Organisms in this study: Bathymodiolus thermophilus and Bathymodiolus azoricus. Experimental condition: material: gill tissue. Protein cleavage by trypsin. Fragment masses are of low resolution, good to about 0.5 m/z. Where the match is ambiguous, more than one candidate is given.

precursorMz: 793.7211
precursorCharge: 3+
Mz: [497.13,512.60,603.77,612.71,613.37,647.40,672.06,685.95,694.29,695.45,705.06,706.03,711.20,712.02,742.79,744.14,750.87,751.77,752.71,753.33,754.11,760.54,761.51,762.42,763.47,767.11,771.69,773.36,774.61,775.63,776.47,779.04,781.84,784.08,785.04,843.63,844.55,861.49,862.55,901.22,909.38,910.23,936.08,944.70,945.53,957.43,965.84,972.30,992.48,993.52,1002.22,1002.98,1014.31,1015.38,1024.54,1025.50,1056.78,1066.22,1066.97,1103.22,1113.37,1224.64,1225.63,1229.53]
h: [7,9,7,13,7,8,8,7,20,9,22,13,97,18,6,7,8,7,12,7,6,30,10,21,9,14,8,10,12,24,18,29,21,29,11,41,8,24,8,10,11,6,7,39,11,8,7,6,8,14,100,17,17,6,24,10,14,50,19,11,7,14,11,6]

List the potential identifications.
TFKDSDGQLYSLYVDTQKDR
ID confidence: very strong, 99%

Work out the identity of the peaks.
647.40 = y5, 762.42 = y6, 861.49 = y7, 1024.54 = y8, 1224.64 = y10, 843.63 = y14++, 901.22 = y15++, 944.70 = y16++, 1002.22 = y17++, 1066.22 = y18++, 711.20 = y18+++, 694.29 = b6, 992.48 = b9, 1103.22 = b19++, 612.71 = y10++ or b11-H2O++, 750.87 = y12++ or b13-H2O++, 695.45 = b6 iso1, 763.47 = y6 iso1, 862.55 = y7 iso1, 1025.50 = y8 iso1, 1225.63 = y10 iso1

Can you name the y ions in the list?
y5, y6, y7, y8, y10, y14, y15, y16, y17 and y18.

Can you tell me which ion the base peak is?
Assignment for m/z 1002.22: y17++, i.e. the last 17 residues (DSDGQLYSLYVDTQKDR), charge 2+.

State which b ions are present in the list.
b6, b9 and b19.